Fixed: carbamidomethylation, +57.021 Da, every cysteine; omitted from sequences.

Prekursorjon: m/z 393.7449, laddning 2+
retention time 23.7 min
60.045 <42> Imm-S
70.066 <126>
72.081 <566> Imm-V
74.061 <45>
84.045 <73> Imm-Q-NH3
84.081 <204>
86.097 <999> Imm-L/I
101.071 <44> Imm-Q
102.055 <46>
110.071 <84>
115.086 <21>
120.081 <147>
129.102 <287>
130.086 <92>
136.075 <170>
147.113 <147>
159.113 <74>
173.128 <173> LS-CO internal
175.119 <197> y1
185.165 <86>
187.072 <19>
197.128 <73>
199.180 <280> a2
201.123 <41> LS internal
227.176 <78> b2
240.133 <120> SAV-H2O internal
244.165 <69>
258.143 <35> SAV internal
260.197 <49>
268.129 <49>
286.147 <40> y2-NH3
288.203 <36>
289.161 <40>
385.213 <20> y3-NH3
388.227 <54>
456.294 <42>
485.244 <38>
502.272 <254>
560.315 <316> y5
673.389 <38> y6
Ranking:
  ILSAVQR [weak]
  LLSALNR [very weak]
Observed mass: 785.475 Da

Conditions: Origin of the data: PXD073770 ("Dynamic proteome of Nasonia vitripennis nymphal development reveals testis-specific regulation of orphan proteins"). Source organism: Nasonia vitripennis. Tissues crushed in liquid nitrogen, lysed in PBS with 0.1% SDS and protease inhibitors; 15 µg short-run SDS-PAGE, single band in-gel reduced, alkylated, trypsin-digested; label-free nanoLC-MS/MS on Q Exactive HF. Digestion protease: trypsin. Measurements were performed with Q Exactive HF as the instrument.